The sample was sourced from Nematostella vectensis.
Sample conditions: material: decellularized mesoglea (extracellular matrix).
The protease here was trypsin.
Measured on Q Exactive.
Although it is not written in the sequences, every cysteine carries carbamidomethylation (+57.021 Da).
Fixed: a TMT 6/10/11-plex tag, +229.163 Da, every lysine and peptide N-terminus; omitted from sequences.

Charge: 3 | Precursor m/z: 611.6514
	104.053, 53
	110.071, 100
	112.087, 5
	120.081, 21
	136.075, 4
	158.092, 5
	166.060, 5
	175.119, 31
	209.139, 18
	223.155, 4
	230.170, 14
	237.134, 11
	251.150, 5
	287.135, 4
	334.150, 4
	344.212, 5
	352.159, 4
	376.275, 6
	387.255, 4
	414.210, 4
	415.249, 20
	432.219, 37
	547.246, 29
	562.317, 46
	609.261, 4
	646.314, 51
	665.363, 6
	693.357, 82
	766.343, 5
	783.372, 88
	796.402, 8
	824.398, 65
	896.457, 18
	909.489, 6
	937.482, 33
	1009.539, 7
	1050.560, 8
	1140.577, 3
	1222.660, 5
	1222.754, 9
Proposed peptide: NAFMMLIHVDQER 0.99
Calculated monoisotopic mass: 1831.9276 Da
Intensity explained: 96%
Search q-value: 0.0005
Source protein: Coatomer subunit beta (NEMVEDRAFT_v1g124098, A7SMS0)
Location: 193-205
Species: Nematostella vectensis
Measured neutral mass: 1831.932 Da
Interpreted peaks: 104.053 [M immonium] | 110.071 [H immonium] | 112.087 [R-NH3 immonium] | 120.081 [F immonium] | 158.092 [y1-NH3] | 175.119 [y1] | 209.139 [int. HV-CO] | 223.155 [int. IH-CO] | 230.170 [cleaved tag] | 237.134 [int. HV] | 251.150 [int. IH] | 287.135 [y2-NH3] | 344.212 [b1] | 352.159 [int. HVD] | 387.255 [a2] | 414.210 [y3-H2O] | 415.249 [b2] | 432.219 [y3] | 547.246 [y4] | 562.317 [b3] | 646.314 [y5] | 665.363 [a4] | 693.357 [b4] | 766.343 [y6-NH3] | 783.372 [y6] | 796.402 [a5] | 824.398 [b5] | 896.457 [y7] | 909.489 [a6] | 937.482 [b6] | 1009.539 [y8] | 1050.560 [b7] | 1140.577 [y9]